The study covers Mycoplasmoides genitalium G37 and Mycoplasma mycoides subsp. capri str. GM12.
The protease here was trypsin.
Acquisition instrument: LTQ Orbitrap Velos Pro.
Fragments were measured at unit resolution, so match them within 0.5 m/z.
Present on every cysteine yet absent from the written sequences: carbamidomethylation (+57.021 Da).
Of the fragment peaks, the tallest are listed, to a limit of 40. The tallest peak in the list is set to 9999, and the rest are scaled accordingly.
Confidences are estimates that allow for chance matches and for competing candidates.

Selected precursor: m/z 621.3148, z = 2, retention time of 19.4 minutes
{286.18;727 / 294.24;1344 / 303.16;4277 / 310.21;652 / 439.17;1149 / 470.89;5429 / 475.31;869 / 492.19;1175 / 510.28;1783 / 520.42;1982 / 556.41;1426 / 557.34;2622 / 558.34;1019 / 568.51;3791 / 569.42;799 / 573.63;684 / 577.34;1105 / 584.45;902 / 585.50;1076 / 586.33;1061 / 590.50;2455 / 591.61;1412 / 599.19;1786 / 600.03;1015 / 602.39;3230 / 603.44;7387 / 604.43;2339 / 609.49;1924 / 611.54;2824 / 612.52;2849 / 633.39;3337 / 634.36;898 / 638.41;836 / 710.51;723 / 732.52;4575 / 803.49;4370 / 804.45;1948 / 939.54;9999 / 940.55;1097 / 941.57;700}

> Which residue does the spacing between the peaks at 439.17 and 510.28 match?
gap=71.11; residue=alanine (A); residue mass=71.04

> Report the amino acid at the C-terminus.
Arginine, R.

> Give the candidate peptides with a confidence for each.
1. TTVHAVTNDQR | 0.99

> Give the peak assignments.
303.16 (y2); 633.39 (y5); 732.52 (y6); 803.49 (y7); 470.89 (y8 2+); 520.42 (y9 2+); 439.17 (b4); 510.28 (b5); 609.49 (b6); 710.51 (b7); 939.54 (b9); 286.18 (y2-NH3); 492.19 (b5-H2O); 612.52 (parent-H2O 2+); 634.36 (y5 isotope); 804.45 (y7 isotope)

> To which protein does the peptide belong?
Glyceraldehyde-3-phosphate dehydrogenase (gap, A0AAE2EJ88, Mycoplasma mycoides), residues 175 to 185.